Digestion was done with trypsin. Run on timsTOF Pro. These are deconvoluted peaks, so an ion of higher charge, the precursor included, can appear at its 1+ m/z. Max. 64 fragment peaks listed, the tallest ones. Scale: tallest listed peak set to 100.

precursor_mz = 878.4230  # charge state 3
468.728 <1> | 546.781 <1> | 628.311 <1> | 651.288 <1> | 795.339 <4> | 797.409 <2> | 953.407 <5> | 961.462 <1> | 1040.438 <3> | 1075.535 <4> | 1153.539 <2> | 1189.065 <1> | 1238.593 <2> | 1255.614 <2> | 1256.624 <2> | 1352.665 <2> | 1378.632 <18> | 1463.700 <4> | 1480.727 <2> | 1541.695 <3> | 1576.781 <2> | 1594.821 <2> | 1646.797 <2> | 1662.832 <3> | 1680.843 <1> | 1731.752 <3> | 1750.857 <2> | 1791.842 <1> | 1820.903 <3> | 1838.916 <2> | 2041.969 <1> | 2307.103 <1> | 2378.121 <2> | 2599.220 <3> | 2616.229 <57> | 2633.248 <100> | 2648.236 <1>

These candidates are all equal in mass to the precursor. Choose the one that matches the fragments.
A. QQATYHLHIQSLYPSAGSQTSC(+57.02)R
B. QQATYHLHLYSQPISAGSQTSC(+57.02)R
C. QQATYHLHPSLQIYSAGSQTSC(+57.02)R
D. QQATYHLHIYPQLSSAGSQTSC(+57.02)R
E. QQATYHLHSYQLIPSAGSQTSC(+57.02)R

The peptide is QQATYHLHIYPQLSSAGSQTSC(+57.02)R (D).

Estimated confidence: very strong, 99%
Identified fragments:
651.29,y5
795.34,y7
953.41,y9
1040.44,y10
1378.63,y13
1541.70,y14
1791.84,y16
2041.97,y18
1189.07,y21^2+
546.78,b9^2+
1255.61,b10
628.31,b10^2+
1352.67,b11
1480.73,b12
797.41,b13^2+
1680.84,b14
1838.92,b16
961.46,b8-H2O
1075.54,b9-NH3
1238.59,b10-NH3
1463.70,b12-NH3
1576.78,b13-NH3
1662.83,b14-H2O
1750.86,b15-NH3
1820.90,b16-H2O
2633.25,parent
1256.62,b10 13C